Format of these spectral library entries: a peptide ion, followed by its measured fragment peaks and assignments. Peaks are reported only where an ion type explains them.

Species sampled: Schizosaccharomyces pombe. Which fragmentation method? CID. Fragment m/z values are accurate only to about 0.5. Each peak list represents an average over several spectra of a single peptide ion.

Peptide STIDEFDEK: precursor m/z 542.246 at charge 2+
189.10 7 b2+
258.10 5 y2-H2O+
276.10 9 y2+
284.20 9 b3-H2O+
391.20 6 y3+
417.20 4 b4+
448.30 17 y7++
533.20 100 precursor-H2O++
650.30 2 y5-NH3+
667.30 13 y5+
668.30 3 y5+ M+1
693.40 2 b6+
782.30 54 y6+
783.40 10 y6+ M+1
790.30 3 b7-H2O+
808.30 7 b7+
809.30 2 b7+ M+1
895.30 59 y7+
896.40 12 y7+ M+1
Reliability: very high

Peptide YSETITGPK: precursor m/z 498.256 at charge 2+
223.10 19 a2+
233.10 6 b2-H2O+
251.10 22 b2+
301.20 12 y3+
362.10 9 b3-H2O+
363.10 2 b3-H2O+ M+1
380.20 2 b3+
402.10 14 y4+
403.20 2 y4+ M+1
489.40 100 precursor-H2O++
515.30 11 y5+
516.40 2 y5+ M+1
576.20 3 b5-H2O+
577.20 1 b5-H2O+ M+1
616.30 35 y6+
617.40 6 y6+ M+1
677.20 3 b6-H2O+
695.30 2 b6+
727.40 8 y7-H2O+
745.40 97 y7+
746.40 16 y7+ M+1
832.40 25 y8+
833.50 6 y8+ M+1
Reliability: very high

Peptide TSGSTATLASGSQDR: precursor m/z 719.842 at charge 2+
228.00 4 b3-H2O+
290.20 12 y2+
316.20 5 b4-NH3+
418.10 8 y3+
487.40 17 b6-H2O+ or y4-H2O+
505.30 55 y4+ or b6+
562.30 59 y5+
563.30 12 y5+ M+1
588.30 8 b7-H2O+
649.30 100 y6+
650.20 17 y6+ M+1
772.40 29 b9-H2O+
833.50 64 y8+
834.40 7 y8+ M+1
859.40 11 b10-H2O+
877.40 9 b10+
916.50 11 b11-H2O+ or y9-H2O+
934.40 80 y9+
935.50 25 y9+ M+1
1005.50 21 y10+
Reliability: very high

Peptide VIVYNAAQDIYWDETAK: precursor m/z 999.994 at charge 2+
448.20 7 y4+
561.40 7 a5+
563.20 29 y5+
643.20 11 b6-NH3+
660.50 5 b6+
714.50 11 b7-NH3+
731.40 9 b7+
749.40 65 y6+
750.30 8 y6+ M+1
762.80 6 y13++
842.40 10 b8-NH3+
844.70 19 y14++
859.50 11 b8+
885.00 5 y15-H2O++
893.90 15 y15++
912.40 100 y7+
913.40 27 y7+ M+1
974.30 17 b9+
1025.30 10 y8+
1070.50 14 b10-NH3+
1087.40 25 b10+
1088.40 16 b10+ M+1
1140.50 48 y9+
1141.50 17 y9+ M+1
1233.60 12 b11-NH3+
1250.50 28 b11+
1251.50 17 b11+ M+1
1268.40 38 y10+
1269.50 15 y10+ M+1
1339.60 56 y11+
1340.60 23 y11+ M+1
1410.70 22 y12+
1411.60 10 y12+ M+1
1419.70 7 b12-NH3+
1436.70 13 b12+
1437.60 8 b12+ M+1
1524.60 25 y13+
1525.50 16 y13+ M+1
1551.70 13 b13+
1552.70 11 b13+ M+1
1687.80 12 y14+
1688.70 6 y14+ M+1
Reliability: very high

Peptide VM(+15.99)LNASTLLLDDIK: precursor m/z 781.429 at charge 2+
247.10 9 b2+
260.20 9 y2+
360.30 9 b3+
375.30 12 y3+
474.30 9 b4+
490.30 36 y4+
528.30 9 b5-NH3+
545.30 19 b5+
603.40 46 y5+
615.40 8 b6-NH3+
698.40 8 y6-H2O+
716.40 52 y6+
717.40 9 y6+ M+1
731.90 12 y13++
772.60 22 precursor-H2O++
829.50 34 y7+
846.40 9 b8+
930.50 32 y8+
941.50 12 b9-H2O+
959.50 14 b9+
1017.50 81 y9+
1018.50 13 y9+ M+1
1054.60 10 b10-H2O+
1055.50 9 b10-H2O+ M+1
1072.50 17 b10+
1088.60 41 y10+
1089.60 8 y10+ M+1
1187.50 12 b11+
1202.60 48 y11+
1203.50 11 y11+ M+1
1302.60 13 b12+
1315.70 100 y12+
1316.70 24 y12+ M+1
1415.60 9 b13+
Reliability: very high

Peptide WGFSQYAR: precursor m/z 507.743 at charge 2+
175.10 11 y1+
244.00 16 b2+
246.10 22 y2+
373.10 2 b3-H2O+
386.20 4 y6++
391.20 21 b3+
409.30 51 y3+
410.30 7 y3+ M+1
499.20 100 precursor-H2O++
537.30 30 y4+
538.40 5 y4+ M+1
589.20 21 b5-NH3+
590.20 5 b5-NH3+ M+1
624.30 68 y5+
625.40 16 y5+ M+1
771.40 46 y6+
772.40 14 y6+ M+1
823.30 8 b7-NH3+
824.20 3 b7-NH3+ M+1
828.40 24 y7+
829.50 8 y7+ M+1
Reliability: very high